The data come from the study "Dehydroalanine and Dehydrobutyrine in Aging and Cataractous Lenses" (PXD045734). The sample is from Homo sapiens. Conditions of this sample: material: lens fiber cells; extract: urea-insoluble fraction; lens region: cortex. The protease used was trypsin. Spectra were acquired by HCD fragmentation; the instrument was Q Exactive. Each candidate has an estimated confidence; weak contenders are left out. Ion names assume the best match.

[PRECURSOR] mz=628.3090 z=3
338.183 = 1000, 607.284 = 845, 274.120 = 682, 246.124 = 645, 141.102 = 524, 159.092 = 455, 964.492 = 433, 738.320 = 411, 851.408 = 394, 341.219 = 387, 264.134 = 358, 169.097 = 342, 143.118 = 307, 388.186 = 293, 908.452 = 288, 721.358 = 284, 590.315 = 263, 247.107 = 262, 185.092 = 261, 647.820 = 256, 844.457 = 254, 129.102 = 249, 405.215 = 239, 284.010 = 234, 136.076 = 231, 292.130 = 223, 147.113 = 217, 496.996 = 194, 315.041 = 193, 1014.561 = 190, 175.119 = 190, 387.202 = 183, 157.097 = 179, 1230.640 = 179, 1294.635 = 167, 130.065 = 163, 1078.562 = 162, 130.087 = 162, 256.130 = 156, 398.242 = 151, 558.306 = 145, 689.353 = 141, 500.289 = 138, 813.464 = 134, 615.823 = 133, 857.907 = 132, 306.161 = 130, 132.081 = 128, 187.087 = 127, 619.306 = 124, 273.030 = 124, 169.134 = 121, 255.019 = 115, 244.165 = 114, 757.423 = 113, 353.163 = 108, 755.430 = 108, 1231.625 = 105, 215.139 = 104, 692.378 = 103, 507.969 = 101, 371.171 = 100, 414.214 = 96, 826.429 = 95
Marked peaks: 147.113: y(1), 692.378: y(5), 908.452: y(7), 1078.562: y(9), 1294.635: y(11), 647.820: y(11)++, 721.358: y(12)++, 857.907: y(14)++, 169.097: b(2), 256.130: b(3), 129.102: y(1)-H2O, 130.087: y(1)-NH3, 338.183: y(5)-NH3++, 757.423: y(6)-CH4SO, 844.457: y(7)-CH4SO, 1014.561: y(9)-CH4SO, 1230.640: y(11)-CH4SO, 615.823: y(11)-CH4SO++, 689.353: y(12)-CH4SO++, 141.102: a(2), 353.163: internal-PSW-H2O, 371.171: internal-PSW, 159.092: immonium W
Top candidate: APSWFDTGLSEM(+15.99)RLEK
Match confidence: 99%
Other contenders: n/a
Modified residues: oxidation on M12; Error: +6.4 ppm; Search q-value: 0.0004; Observed mass: 1881.905 Da; Residues whose order the peaks leave open: A1-P2, D6-T7, G8-L9, S10-E11, M12-E15
Probable co-eluting peptide: QYLLMPGDYR [z=2] - 175.119: y(1), 292.130: b(2), 405.215: b(3), 607.284: y(5), 851.408: y(7), 964.492: y(8)